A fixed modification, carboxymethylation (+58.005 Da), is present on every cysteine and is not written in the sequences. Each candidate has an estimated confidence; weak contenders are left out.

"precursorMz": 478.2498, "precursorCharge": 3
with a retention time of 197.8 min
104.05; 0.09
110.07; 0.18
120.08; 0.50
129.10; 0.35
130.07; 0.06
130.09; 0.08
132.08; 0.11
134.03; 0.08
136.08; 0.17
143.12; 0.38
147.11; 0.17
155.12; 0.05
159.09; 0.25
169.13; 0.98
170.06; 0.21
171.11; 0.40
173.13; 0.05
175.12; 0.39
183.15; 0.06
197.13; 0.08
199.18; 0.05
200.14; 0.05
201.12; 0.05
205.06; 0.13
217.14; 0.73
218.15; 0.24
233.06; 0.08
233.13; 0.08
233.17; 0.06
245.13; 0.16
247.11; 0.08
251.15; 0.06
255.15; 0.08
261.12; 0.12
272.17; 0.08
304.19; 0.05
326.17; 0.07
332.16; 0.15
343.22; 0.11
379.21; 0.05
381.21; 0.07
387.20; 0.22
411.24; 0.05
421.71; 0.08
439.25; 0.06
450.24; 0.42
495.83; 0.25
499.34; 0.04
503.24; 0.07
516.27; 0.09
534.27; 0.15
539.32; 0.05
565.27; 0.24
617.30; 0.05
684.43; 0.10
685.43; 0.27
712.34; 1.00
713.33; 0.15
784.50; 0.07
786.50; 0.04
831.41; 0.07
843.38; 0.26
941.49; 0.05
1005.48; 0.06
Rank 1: WLKPGGLM[+15.9949]FPDR, probability 90%
Molecular formula: C67H101N17O16S
Calculated mass: 1431.7333 Da
Order taken from the database: W1-K3, P4-M8, P10-D11
Fragment ions:
mz,ion
104.05,immonium M
120.08,immonium F
159.09,immonium W
175.12,y1
272.17,a2
387.20,y3
411.24,b3-NH3
450.24,b8++
503.24,y9++
534.27,y4
941.49,y9-CH4SO
1005.48,y9

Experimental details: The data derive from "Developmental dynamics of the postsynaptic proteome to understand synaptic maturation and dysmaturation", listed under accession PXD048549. Species in the dataset: Callithrix jacchus and Mus musculus. Conditions of this sample: health: normal; time: adult; extract: postsynaptic density fraction. Digestion protease: trypsin. Mass spectrometer: Q Exactive HF-X. Fragmentation method: HCD.